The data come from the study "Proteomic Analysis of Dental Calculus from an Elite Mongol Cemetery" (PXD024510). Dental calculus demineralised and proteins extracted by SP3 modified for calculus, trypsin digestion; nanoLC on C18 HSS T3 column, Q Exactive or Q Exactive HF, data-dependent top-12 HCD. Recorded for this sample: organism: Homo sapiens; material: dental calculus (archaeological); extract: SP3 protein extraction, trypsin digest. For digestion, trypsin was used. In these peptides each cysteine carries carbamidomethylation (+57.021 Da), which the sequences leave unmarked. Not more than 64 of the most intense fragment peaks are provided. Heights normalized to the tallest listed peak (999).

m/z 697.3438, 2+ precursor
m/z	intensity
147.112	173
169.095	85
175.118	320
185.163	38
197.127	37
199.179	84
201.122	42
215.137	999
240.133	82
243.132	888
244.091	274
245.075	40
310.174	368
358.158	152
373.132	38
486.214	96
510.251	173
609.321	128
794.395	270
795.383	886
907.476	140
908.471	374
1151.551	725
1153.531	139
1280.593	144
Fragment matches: a2 = 215.137; b2 = 243.132; y7 = 795.383; y10 = 1151.551; y8 = 908.471; y2 = 310.174; DQ internal = 244.091; y4 = 510.251; y1 = 147.112; b3 = 358.158; y11 = 1280.593; y5 = 609.321; b4 = 486.214; ED internal = 245.075; EDQ internal = 373.132
Shortlist:
1) IEDQLGEVAQ[Deamidated]YK (prob. 0.98)
Elemental formula: C61H96N14O23
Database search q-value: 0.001